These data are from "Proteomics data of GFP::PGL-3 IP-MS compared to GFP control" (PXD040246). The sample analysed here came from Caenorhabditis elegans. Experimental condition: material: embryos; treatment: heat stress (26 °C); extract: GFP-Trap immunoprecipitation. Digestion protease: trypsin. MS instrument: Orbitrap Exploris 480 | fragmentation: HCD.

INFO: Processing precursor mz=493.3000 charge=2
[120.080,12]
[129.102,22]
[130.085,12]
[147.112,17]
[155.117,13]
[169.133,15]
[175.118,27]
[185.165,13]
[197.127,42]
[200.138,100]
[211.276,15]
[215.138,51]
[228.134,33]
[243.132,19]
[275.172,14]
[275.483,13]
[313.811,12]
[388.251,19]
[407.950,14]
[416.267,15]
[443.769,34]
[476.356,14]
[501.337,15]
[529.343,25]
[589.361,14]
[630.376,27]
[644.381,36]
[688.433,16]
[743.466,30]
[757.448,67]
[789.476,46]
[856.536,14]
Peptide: ELIELLQK, 60% / ELLEIIQK, 35%
The sequence fits with Ile and with Leu.
Measured neutral mass: 984.585 Da
Fragment assignments, assuming the first:
[120.080,12] = unassigned
[129.102,22] = y1-H2O
[130.085,12] = y1-NH3
[147.112,17] = y1
[155.117,13] = unassigned
[169.133,15] = unassigned
[175.118,27] = unassigned
[185.165,13] = unassigned
[197.127,42] = unassigned
[200.138,100] = unassigned
[211.276,15] = unassigned
[215.138,51] = a2
[228.134,33] = unassigned
[243.132,19] = b2
[275.172,14] = y2
[275.483,13] = unassigned
[313.811,12] = unassigned
[388.251,19] = y3
[407.950,14] = unassigned
[416.267,15] = unassigned
[443.769,34] = unassigned
[476.356,14] = unassigned
[501.337,15] = y4
[529.343,25] = unassigned
[589.361,14] = unassigned
[630.376,27] = y5
[644.381,36] = unassigned
[688.433,16] = unassigned
[743.466,30] = y6
[757.448,67] = unassigned
[789.476,46] = unassigned
[856.536,14] = y7